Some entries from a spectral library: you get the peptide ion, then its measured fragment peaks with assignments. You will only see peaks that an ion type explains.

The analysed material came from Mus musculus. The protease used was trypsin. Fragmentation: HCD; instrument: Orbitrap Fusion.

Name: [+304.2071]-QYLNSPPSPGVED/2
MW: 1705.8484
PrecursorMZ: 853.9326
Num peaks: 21
245.077 18 y2-H2O
254.150 54 PGV internal
263.087 17 y2
282.146 20 SPP internal
305.215 10 whole tag
383.194 35 PGVE internal
405.280 9 a1
433.274 45 b1
436.219 12 PPSPG internal
498.219 10 y5-H2O
516.231 100 y5
535.290 10 PPSPGV internal
596.338 35 b2
681.427 13 a3
709.421 47 b3
797.372 39 y8
823.465 78 b4
882.499 16 a5
892.484 33 b5-H2O
910.495 79 b5
1191.628 23 b8
Confidence: secure, 99%

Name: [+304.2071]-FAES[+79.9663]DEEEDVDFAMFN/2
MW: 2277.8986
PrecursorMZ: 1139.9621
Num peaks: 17
120.081 100 imm. F
263.103 48 y2-NH3
280.130 81 y2
334.140 38 DFA internal
411.170 15 y3
452.283 46 b1
523.321 40 b2
721.386 15 b4-H3PO4
836.414 24 b5-H3PO4
934.391 21 b5
965.455 38 b6-H3PO4
1063.432 56 b6
1094.495 38 b7-H3PO4
1192.469 35 b7
1223.540 24 b8-H3PO4
1338.565 28 b9-H3PO4
1436.540 30 b9
Confidence: secure, 99%

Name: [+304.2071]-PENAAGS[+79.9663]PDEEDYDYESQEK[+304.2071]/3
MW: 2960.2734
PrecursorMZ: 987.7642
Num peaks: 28
136.076 33 imm. Y
213.087 8 PD internal
216.098 10 SQ internal
251.103 20 DY-CO internal
279.098 15 DY internal
293.113 10 YE internal
305.214 13 whole tag
342.130 10 PDE internal
451.320 76 y1
471.173 7 PDEE internal
531.311 16 b2
562.352 9 y2-H2O
580.363 70 y2
586.201 17 PDEED internal
645.352 33 b3
691.394 10 y3-NH3
708.425 23 y3
716.390 63 b4
759.434 7 a5
787.428 100 b5
795.454 83 y4
844.446 21 b6
906.488 9 y5-H2O
913.470 74 b7-H3PO4
924.498 40 y5
1087.561 17 y6
1202.589 16 y7
1365.646 7 y8
Confidence: secure, 99%